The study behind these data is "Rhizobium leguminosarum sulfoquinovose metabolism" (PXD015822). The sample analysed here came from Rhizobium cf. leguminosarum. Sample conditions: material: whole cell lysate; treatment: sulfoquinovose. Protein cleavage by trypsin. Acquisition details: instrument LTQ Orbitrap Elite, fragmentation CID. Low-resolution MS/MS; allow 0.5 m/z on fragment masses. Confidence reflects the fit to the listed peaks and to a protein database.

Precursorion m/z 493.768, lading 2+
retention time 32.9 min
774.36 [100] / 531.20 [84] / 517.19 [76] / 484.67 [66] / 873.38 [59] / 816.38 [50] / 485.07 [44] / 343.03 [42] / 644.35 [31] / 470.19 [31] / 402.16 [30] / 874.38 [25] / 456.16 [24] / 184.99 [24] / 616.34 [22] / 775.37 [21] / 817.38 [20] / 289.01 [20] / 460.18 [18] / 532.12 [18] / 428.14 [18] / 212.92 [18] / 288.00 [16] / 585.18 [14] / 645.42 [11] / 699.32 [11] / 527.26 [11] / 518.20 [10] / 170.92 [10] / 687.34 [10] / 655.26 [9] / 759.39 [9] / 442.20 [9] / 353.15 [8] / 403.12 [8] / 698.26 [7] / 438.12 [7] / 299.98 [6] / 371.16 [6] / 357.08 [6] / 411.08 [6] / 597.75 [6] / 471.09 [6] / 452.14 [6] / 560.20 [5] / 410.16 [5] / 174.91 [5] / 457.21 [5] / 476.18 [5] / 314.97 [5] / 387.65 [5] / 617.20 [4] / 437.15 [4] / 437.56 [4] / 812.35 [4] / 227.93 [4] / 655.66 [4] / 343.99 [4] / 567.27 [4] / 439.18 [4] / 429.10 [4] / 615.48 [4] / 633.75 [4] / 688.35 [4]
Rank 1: IGGDIEINR
Assignment confidence: near certain, 99%
Mods: none; Cleavages seen: 8 of 8; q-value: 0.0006
Assigned peaks: b2 170.92 | y1 174.91 | b3 227.93 | y2 289.01 | b4 343.03 | y3 402.16 | y3 13C 403.12 | a5 or y8-H2O++ 428.14 | y8++ 437.15 | b5-H2O 438.12 | b5 456.16 | b5 13C 457.21 | precursor-H2O++ 484.67 | y4 531.20 | y4 13C 532.12 | b6-H2O 567.27 | b6 585.18 | y5 644.35 | y5 13C 645.42 | b7 698.26 | y6 759.39 | b8 812.35 | y7 816.38 | y7 13C 817.38 | y8 873.38 | y8 13C 874.38